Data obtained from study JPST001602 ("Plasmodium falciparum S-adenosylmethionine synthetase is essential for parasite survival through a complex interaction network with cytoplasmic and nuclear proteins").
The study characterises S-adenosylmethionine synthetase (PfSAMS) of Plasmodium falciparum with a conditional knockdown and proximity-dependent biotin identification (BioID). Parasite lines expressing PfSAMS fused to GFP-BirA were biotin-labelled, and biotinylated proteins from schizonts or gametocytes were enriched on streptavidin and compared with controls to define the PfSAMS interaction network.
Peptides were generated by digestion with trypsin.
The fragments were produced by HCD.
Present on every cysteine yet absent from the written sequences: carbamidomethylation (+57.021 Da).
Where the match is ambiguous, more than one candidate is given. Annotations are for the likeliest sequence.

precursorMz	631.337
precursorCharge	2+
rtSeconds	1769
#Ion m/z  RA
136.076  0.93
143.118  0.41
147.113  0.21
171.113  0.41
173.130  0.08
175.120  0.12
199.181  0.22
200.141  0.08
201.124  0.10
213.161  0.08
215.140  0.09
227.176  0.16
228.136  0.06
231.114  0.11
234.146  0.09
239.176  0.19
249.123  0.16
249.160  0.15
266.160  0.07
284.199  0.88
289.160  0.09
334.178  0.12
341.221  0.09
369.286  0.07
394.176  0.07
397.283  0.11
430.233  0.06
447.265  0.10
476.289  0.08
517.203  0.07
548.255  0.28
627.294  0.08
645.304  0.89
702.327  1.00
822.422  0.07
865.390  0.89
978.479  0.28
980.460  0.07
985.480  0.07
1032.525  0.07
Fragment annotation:
- 136.076: Imm-Y
- 143.118: a2
- 147.113: y1
- 171.113: b2
- 199.181: IL-CO internal
- 227.176: IL internal
- 234.146: y2
- 284.199: b3
- 334.178: LYG internal
- 369.286: a4
- 394.176: y3
- 397.283: b4
- 447.265: LLYG internal
- 548.255: y5
- 627.294: y6-H2O
- 645.304: y6
- 702.327: y7
- 865.390: y8
- 978.479: y9
Hits:
#1 GILLYGPPGCSK	0.99
Mods: only the fixed ones; Molecular formula: C57H92N14O16S; Monoisotopic mass: 1260.6536 Da; Matched intensity: 78%; Cleavages seen: 9 of 11; Neutral mass: 1260.659 Da